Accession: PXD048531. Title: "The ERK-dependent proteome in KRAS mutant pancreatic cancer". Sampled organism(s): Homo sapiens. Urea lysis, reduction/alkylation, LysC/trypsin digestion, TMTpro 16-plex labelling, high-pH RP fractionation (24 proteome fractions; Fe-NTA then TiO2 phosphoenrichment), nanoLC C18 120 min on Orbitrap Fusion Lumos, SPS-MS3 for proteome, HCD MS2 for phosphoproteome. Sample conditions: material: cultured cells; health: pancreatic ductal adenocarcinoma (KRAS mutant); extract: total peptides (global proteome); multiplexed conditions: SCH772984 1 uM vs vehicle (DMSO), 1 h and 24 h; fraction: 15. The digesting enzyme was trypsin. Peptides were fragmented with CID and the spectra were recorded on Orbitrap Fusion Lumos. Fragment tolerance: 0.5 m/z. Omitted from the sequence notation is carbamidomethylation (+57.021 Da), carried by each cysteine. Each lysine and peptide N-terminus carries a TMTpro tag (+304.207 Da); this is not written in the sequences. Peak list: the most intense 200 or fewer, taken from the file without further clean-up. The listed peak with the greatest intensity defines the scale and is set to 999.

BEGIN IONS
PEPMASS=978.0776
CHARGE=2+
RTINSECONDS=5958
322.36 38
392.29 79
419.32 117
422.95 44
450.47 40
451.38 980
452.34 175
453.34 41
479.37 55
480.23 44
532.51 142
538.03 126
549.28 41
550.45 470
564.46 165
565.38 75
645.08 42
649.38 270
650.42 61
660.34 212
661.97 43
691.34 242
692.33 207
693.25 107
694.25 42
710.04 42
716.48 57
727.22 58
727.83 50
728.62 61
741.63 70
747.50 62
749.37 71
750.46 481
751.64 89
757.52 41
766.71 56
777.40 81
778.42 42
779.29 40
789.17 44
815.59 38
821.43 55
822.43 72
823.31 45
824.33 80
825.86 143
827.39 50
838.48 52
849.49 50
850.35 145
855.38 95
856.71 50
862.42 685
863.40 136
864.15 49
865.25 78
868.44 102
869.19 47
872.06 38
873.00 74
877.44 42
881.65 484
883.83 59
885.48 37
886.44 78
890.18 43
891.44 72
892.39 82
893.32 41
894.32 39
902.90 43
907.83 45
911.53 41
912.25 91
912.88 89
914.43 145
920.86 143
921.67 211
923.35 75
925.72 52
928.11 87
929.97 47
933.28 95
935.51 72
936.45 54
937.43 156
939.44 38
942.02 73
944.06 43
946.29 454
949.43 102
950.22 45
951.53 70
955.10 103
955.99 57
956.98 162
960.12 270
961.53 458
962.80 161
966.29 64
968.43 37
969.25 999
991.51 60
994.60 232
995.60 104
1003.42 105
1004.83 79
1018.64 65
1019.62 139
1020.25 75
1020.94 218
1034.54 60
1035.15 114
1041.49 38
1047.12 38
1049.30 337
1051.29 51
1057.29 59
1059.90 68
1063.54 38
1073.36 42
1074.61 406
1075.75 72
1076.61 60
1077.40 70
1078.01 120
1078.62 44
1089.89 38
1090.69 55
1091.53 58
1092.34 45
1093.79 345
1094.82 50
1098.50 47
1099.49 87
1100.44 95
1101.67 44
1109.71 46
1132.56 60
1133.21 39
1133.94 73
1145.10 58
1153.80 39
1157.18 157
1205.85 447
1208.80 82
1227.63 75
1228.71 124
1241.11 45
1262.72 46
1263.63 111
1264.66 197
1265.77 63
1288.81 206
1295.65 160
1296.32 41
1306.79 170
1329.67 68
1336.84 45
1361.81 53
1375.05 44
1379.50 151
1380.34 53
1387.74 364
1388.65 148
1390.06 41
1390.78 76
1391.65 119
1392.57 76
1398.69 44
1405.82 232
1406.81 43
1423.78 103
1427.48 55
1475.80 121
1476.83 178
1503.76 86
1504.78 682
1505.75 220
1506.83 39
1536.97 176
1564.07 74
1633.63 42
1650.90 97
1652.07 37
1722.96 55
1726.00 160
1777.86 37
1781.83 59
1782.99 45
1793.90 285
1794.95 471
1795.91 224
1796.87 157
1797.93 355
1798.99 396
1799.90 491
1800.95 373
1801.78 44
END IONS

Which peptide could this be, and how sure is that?
  NLQSDVLMTVVK | 99%

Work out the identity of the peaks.
451.38 = y(1), 550.45 = y(2), 649.38 = y(3), 750.46 = y(4), 881.65 = y(5), 994.60 = y(6), 1093.79 = y(7), 1208.80 = y(8), 1295.65 = y(9), 1423.78 = y(10), 1536.97 = y(11), 419.32 = b(1), 660.34 = b(3), 747.50 = b(4), 862.42 = b(5), 961.53 = b(6), 1074.61 = b(7), 1205.85 = b(8), 1306.79 = b(9), 1405.82 = b(10), 1504.78 = b(11), 1288.81 = b(9)-18, 1387.74 = b(10)-18, 532.51 = b(2) or y(2)-18, 969.25 = parent-18^2, 452.34 = y(1)+i, 650.42 = y(3)+i, 751.64 = y(4)+i, 863.40 = b(5)+i, 995.60 = y(6)+i, 1094.82 = y(7)+i, 1388.65 = b(10)-18+i, 1505.75 = b(11)+i

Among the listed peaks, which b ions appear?
b1, b3, b4, b5, b6, b7, b8, b9, b10 and b11.

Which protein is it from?
ATP-dependent DNA/RNA helicase DHX36 (DHX36, Q9H2U1), residues 340 to 351.

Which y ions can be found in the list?
y1, y2, y3, y4, y5, y6, y7, y8, y9, y10 and y11.

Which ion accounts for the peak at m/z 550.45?
The peak at m/z 550.45 is the ion y(2), which here means the last 2 residues (VK), charge 1+.